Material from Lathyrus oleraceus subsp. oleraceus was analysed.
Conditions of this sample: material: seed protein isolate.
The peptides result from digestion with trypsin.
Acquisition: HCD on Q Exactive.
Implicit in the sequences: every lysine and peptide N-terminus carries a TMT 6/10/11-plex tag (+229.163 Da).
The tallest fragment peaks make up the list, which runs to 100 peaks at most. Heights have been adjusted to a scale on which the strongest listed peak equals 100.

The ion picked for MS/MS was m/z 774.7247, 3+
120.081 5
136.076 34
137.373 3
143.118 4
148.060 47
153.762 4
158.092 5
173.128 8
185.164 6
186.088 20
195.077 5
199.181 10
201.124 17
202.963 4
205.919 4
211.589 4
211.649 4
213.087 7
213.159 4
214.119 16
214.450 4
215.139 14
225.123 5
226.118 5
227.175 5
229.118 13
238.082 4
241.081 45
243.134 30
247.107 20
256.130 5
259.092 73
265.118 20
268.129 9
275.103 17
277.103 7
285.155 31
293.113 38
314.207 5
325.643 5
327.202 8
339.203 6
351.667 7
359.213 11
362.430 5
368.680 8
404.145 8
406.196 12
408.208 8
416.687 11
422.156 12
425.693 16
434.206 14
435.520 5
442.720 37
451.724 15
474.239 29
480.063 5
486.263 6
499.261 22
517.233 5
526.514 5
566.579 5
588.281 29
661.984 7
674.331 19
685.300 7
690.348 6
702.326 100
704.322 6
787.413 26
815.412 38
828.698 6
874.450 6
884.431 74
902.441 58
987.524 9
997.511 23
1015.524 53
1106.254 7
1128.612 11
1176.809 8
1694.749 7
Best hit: EDNNLSLIEEYLVNAVEE
Confidence: moderate, 65%
Competing matches: EDNNLSLIEYELVNAVEE [very weak, 10%]
The order of two neighbouring residues is in doubt.
Fragment ions (top candidate): 148.060 y_1, 277.103 y_2, 359.213 b_1, 474.239 b_2, 588.281 b_3, 702.326 b_4, 815.412 b_5, 902.441 b_6, 1015.524 b_7, 1128.612 b_8, 259.092 y_2-H2O, 685.300 b_4-NH3, 884.431 b_6-H2O, 997.511 b_7-H2O, 674.331 a_4, 787.413 a_5, 874.450 a_6, 158.092 int. NA-CO, 173.128 int. LS-CO, 185.164 int. LV-CO, 186.088 int. NA, 199.181 int. LI-CO, 201.124 int. LS, 213.159 int. LV, 214.119 int. VN, 215.139 int. IE-CO, 225.123 int. IE-H2O, 227.175 int. LI, 229.118 int. VE, 243.134 int. IE, 265.118 int. EY-CO, 275.103 int. EY-H2O, 285.155 int. VNA, 293.113 int. EY, 314.207 int. LSL, 327.202 int. LVN, 404.145 int. EEY-H2O, 406.196 int. EYL, 422.156 int. EEY, 136.076 Y immonium